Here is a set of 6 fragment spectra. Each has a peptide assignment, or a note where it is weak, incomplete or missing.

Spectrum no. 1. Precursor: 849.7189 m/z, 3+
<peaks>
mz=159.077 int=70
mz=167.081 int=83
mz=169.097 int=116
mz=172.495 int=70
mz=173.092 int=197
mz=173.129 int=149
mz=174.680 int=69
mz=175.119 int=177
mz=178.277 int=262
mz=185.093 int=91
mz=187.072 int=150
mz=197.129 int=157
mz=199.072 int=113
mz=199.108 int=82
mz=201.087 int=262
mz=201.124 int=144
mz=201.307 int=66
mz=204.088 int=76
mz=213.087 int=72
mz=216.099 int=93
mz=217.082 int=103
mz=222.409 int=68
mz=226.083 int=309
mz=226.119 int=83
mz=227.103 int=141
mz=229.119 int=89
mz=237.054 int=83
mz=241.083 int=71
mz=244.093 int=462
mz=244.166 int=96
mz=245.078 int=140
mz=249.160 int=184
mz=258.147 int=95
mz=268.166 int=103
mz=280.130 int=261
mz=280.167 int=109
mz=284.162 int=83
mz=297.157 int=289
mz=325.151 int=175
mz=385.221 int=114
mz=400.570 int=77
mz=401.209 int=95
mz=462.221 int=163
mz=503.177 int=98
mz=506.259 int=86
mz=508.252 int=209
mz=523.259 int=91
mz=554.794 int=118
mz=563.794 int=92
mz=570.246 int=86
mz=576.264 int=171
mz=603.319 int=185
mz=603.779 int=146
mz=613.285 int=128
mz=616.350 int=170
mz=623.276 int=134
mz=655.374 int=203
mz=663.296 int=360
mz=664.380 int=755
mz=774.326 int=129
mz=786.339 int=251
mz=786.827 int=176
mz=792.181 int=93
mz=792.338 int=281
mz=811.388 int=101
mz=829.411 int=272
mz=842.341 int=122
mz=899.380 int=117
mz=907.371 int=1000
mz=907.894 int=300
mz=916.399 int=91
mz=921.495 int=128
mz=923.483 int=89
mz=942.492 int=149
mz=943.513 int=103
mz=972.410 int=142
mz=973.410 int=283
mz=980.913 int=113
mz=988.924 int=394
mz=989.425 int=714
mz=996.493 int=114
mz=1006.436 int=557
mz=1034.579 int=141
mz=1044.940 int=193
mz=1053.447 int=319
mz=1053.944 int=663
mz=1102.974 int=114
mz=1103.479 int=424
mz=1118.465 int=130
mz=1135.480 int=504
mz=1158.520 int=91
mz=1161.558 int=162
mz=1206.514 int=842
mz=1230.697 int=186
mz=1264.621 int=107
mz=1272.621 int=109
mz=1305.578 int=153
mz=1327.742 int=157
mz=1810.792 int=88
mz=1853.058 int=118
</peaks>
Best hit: LYKS(ph)EPELTTVAEVDESNGEEK
Conf.: firm
Peak identities: 462.221 [y4], 576.264 [y5], 663.296 [y6], 792.338 [y7], 907.371 [y8], 1006.436 [y9], 1135.480 [y10], 1206.514 [y11], 1305.578 [y12], 258.147 [y2-H2O], 774.326 [y7-H2O], 603.319 [b5-H3PO4], 829.411 [b7-H3PO4], 942.492 [b8-H3PO4], 249.160 [a2], 401.209 [int. TVAE]

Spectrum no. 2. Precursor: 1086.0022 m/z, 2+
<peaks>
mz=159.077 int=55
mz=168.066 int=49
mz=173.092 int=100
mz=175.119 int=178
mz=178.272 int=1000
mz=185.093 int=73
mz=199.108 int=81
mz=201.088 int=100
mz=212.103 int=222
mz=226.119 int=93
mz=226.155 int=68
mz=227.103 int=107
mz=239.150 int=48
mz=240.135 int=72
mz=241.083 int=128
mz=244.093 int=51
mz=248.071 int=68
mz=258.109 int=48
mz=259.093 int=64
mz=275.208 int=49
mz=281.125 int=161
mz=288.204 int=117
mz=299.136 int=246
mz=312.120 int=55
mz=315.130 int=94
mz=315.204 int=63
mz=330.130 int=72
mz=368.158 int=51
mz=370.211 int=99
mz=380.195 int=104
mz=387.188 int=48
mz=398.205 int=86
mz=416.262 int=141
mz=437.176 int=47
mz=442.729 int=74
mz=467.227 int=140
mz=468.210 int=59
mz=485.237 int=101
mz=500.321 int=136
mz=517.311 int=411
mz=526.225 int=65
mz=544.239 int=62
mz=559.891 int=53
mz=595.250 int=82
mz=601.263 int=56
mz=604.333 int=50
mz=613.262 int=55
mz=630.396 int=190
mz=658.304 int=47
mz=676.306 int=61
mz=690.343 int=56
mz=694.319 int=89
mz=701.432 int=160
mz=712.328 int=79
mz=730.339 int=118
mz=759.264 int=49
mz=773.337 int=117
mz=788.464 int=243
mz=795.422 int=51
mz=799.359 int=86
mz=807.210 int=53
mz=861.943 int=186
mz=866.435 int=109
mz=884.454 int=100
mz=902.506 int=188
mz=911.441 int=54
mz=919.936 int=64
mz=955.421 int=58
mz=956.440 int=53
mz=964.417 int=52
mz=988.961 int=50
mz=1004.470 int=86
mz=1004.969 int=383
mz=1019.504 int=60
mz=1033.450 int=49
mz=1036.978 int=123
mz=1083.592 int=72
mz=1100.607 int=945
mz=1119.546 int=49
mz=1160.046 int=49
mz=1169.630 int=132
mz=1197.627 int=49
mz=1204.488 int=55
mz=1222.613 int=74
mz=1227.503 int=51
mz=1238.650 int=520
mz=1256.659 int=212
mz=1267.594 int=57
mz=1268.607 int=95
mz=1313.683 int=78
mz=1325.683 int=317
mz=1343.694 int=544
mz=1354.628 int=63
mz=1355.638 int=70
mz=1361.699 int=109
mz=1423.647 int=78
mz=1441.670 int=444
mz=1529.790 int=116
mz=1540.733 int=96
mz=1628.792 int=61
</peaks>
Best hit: TGSSPNSVSSS(ph)PTNSAITQLR
Conf.: firm
Peak identities: 175.119 [y1], 288.204 [y2], 416.262 [y3], 517.311 [y4], 630.396 [y5], 701.432 [y6], 788.464 [y7], 902.506 [y8], 1100.607 [y10], 1267.594 [y11], 1354.628 [y12], 1441.670 [y13], 1540.733 [y14], 919.936 [y17^2+], 159.077 [b2], 544.239 [b6], 730.339 [b8], 1083.592 [y10-NH3], 1169.630 [y11-H3PO4], 1256.659 [y12-H3PO4], 1343.694 [y13-H3PO4], 1423.647 [y13-H2O], 1529.790 [y15-H3PO4], 315.130 [b4-H2O], 526.225 [b6-H2O], 613.262 [b7-H2O], 712.328 [b8-H2O], 799.359 [b9-H2O], 185.093 [int. SP], 199.108 [int. PT], 212.103 [int. PN], 281.125 [int. SPN-H2O], 299.136 [int. SPN], 398.205 [int. PNSV], 485.237 [int. PNSVS], 1355.638 [y12 13C]

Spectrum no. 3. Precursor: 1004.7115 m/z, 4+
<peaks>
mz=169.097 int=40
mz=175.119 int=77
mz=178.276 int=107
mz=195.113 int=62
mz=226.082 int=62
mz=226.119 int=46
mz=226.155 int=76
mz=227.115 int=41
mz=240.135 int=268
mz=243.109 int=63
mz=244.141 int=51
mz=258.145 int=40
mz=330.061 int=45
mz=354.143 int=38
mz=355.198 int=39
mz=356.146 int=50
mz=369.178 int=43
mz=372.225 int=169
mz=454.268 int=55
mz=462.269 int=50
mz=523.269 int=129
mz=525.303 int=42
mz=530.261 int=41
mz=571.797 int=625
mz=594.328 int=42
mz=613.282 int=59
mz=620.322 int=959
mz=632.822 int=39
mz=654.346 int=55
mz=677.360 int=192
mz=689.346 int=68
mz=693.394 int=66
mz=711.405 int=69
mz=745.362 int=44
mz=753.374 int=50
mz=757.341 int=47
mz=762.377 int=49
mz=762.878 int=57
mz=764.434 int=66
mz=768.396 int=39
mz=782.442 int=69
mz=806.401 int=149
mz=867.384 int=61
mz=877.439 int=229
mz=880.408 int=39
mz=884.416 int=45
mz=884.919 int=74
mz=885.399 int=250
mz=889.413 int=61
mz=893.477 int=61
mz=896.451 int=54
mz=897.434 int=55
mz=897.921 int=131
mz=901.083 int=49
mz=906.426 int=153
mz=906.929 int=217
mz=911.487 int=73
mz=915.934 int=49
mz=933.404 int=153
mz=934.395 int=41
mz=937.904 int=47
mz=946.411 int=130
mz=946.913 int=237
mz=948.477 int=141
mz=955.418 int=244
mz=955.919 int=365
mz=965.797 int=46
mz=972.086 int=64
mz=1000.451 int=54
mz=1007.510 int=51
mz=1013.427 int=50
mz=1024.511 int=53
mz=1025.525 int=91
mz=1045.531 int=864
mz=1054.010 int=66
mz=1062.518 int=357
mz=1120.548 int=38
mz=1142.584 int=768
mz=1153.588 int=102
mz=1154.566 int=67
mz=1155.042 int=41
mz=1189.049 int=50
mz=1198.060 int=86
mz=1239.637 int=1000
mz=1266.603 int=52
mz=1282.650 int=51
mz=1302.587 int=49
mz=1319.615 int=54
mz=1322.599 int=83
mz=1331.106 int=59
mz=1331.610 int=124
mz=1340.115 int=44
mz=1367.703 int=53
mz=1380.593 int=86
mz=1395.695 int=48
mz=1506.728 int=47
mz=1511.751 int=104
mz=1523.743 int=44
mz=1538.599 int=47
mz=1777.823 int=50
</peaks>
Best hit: EKPKEVAENQQNQSS(ph)DPEEEKGSQPPPAAESQSSLR
Conf.: tentative
Could also be: EKPKEVAENQQNQS(ph)SDPEEEKGSQPPPAAESQSSLR (tentative)
The peaks do not settle the modification site.
Peak identities for the leading candidate: 175.119 [y1], 462.269 [y4], 677.360 [y6], 806.401 [y7], 877.439 [y8], 948.477 [y9], 1045.531 [y10], 523.269 [y10^2+], 1142.584 [y11], 571.797 [y11^2+], 1239.637 [y12], 620.322 [y12^2+], 1367.703 [y13], 1511.751 [y15], 1062.518 [y20^2+], 258.145 [b2], 355.198 [b3], 711.405 [b6], 782.442 [b7], 911.487 [b8], 1025.525 [b9], 1153.588 [b10], 1395.695 [b12], 1523.743 [b13], 762.377 [b13^2+], 946.913 [b16^2+], 1054.010 [y20-NH3^2+], 1198.060 [y23-H3PO4^2+], 240.135 [b2-H2O], 169.097 [b3-H2O^2+], 594.328 [b5-H2O], 693.394 [b6-H2O], 764.434 [b7-H2O], 893.477 [b8-H2O], 1007.510 [b9-H2O], 689.346 [b12-H2O^2+], 1506.728 [b13-NH3], 753.374 [b13-H2O^2+], 897.921 [b16-H3PO4^2+], 937.904 [b16-H2O^2+], 1340.115 [b24-H3PO4^2+], 1380.593 [b24-NH3^2+], 1000.451 [p-NH3^4+], 195.113 [int. PP], 226.119 [int. QP], 226.155 [int. KP], 243.109 [int. NQ], 356.146 [int. PEE], 369.178 [int. PAAE], 454.268 [int. PKEV], 525.303 [int. PKEVA], 613.282 [int. PEEEK], 654.346 [int. PKEVAE], 762.878 [b13^2+ 13C]

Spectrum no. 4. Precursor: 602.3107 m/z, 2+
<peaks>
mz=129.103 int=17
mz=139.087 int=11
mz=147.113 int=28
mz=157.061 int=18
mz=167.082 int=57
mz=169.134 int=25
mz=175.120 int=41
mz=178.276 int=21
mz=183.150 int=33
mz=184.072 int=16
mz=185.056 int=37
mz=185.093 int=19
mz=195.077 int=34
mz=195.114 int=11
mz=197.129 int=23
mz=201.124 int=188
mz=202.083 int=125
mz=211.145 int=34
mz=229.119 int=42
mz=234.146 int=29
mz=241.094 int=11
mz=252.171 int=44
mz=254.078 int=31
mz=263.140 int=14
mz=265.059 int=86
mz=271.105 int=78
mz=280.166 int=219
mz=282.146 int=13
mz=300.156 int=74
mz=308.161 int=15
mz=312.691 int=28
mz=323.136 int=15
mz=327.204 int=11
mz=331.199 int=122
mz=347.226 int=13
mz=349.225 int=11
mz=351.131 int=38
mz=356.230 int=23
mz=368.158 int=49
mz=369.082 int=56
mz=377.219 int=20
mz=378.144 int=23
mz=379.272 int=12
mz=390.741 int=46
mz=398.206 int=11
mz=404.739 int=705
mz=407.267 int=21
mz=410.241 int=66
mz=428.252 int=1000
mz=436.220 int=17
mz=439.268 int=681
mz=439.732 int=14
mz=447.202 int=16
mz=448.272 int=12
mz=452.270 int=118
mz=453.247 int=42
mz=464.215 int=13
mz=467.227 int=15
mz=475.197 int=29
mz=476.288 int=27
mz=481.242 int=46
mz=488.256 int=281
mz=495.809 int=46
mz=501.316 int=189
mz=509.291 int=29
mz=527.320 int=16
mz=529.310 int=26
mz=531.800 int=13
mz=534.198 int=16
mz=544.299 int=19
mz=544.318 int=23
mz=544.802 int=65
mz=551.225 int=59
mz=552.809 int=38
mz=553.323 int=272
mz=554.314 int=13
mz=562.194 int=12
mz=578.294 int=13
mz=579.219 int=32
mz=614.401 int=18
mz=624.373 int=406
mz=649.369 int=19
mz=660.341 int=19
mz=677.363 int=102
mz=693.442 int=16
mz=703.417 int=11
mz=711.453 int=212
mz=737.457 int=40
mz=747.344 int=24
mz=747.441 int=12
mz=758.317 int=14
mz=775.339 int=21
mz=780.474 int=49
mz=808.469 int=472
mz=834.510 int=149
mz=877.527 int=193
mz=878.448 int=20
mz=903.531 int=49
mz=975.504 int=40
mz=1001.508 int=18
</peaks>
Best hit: DLPS(ph)PLPTKR
Conf.: firm
Peak identities: 175.120 [y1], 501.316 [y4], 614.401 [y5], 711.453 [y6], 356.230 [y6^2+], 878.448 [y7], 439.732 [y7^2+], 975.504 [y8], 488.256 [y8^2+], 544.802 [y9^2+], 229.119 [b2], 693.442 [y6-H2O], 347.226 [y6-H2O^2+], 780.474 [y7-H3PO4], 390.741 [y7-H3PO4^2+], 877.527 [y8-H3PO4], 439.268 [y8-H3PO4^2+], 495.809 [y9-H3PO4^2+], 308.161 [b3-H2O], 201.124 [a2], 553.323 [p-H3PO4^2+], 327.204 [int. PTK], 378.144 [int. LPS(ph)], 475.197 [int. LPS(ph)P]

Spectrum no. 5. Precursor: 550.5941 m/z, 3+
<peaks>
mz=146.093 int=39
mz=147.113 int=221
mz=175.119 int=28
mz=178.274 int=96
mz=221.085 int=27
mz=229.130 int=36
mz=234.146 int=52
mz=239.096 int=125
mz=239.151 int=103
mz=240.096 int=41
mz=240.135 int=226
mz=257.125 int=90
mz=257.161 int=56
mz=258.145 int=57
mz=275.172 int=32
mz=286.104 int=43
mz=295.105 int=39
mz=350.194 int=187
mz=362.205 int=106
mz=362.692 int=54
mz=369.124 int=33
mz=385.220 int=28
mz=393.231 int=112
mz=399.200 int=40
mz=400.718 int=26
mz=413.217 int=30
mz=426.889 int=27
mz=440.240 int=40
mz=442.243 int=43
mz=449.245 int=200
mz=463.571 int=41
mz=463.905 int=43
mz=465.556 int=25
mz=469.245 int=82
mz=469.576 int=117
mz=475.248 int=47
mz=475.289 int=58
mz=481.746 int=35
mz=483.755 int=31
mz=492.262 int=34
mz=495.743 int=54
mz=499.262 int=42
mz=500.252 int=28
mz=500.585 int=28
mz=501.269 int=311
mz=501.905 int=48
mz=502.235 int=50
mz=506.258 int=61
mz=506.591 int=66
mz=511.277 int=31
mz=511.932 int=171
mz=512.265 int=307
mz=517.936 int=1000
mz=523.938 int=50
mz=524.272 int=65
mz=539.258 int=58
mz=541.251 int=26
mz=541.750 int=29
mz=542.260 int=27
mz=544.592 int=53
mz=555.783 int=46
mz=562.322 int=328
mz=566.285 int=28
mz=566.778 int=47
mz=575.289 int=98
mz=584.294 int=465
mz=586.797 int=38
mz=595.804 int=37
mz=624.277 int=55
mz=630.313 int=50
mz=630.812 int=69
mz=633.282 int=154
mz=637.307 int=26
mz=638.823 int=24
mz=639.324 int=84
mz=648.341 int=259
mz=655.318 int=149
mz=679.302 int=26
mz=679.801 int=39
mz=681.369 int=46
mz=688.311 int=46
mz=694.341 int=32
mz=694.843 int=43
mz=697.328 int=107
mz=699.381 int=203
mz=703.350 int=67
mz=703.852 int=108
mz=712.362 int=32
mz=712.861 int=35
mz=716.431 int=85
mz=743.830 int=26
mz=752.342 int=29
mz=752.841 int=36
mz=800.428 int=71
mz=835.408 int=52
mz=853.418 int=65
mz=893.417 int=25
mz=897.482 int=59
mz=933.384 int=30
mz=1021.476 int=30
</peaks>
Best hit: GAQKGSGS(ph)PTHSLSQK
Conf.: good
Peak identities: 147.113 [y1], 275.172 [y2], 362.205 [y3], 475.289 [y4], 562.322 [y5], 699.381 [y6], 350.194 [y6^2+], 800.428 [y7], 400.718 [y7^2+], 897.482 [y8], 449.245 [y8^2+], 633.282 [y12^2+], 697.328 [y13^2+], 257.125 [b3], 385.220 [b4], 442.243 [b5], 688.311 [b14^2+], 752.342 [b15^2+], 257.161 [y2-H2O], 258.145 [y2-NH3], 681.369 [y6-H2O], 440.240 [y8-H2O^2+], 483.755 [y9-H3PO4^2+], 555.783 [y11-H3PO4^2+], 584.294 [y12-H3PO4^2+], 624.277 [y12-H2O^2+], 648.341 [y13-H3PO4^2+], 752.841 [y14-NH3^2+], 240.096 [b3-NH3], 655.318 [b8-H3PO4], 853.418 [b10-H3PO4], 933.384 [b10-H2O], 495.743 [b11-H3PO4^2+], 539.258 [b12-H3PO4^2+], 595.804 [b13-H3PO4^2+], 679.302 [b14-H2O^2+], 703.350 [b15-H3PO4^2+], 229.130 [a3], 517.936 [p-H3PO4^3+], 544.592 [p-H2O^3+], 679.801 [b14-H2O^2+ 13C], 703.852 [b15-H3PO4^2+ 13C]

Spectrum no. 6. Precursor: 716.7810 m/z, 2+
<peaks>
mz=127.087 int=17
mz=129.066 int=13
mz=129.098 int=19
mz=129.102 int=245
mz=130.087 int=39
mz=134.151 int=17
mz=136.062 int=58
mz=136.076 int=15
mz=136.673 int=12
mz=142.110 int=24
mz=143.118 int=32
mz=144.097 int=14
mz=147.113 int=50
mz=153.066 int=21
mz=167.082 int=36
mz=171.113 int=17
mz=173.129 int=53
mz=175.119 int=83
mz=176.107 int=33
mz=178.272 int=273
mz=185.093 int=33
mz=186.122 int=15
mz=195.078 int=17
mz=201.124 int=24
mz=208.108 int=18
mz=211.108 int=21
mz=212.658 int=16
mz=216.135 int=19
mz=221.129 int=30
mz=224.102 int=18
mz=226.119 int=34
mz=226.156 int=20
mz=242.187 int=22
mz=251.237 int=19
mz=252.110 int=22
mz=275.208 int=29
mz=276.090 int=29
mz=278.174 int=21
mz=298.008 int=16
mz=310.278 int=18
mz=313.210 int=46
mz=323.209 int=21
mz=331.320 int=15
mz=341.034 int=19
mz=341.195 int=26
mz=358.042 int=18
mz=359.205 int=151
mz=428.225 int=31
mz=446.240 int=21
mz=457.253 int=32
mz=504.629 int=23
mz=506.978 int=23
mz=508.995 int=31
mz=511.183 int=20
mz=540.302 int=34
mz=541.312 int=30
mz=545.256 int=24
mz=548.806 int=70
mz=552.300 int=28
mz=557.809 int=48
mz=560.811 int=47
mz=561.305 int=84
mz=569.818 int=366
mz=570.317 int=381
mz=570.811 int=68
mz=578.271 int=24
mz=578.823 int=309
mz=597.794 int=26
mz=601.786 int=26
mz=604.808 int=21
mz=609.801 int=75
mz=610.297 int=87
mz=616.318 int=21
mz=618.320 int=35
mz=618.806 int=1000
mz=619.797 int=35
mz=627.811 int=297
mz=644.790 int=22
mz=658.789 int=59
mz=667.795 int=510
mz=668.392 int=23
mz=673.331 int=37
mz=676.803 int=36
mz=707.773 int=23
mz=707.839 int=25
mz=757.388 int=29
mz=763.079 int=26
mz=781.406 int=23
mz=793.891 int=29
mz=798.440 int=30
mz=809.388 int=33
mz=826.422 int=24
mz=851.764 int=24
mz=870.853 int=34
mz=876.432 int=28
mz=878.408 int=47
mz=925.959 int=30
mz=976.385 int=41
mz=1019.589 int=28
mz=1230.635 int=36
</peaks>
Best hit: RRS(ph)FS(ph)IS(ph)PSR
Conf.: firm
Peak identities: 175.119 [y1], 359.205 [y3], 313.210 [b2], 341.195 [y3-H2O], 428.225 [y4-H3PO4], 541.312 [y5-H3PO4], 809.388 [b6-H3PO4], 976.385 [b7-H3PO4], 667.795 [p-H3PO4^2+], 707.773 [p-H2O^2+]

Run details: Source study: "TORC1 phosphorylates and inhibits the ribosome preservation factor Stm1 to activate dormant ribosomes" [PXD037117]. The study covers Saccharomyces cerevisiae and Homo sapiens. MS/MS acquired on Orbitrap Fusion Lumos.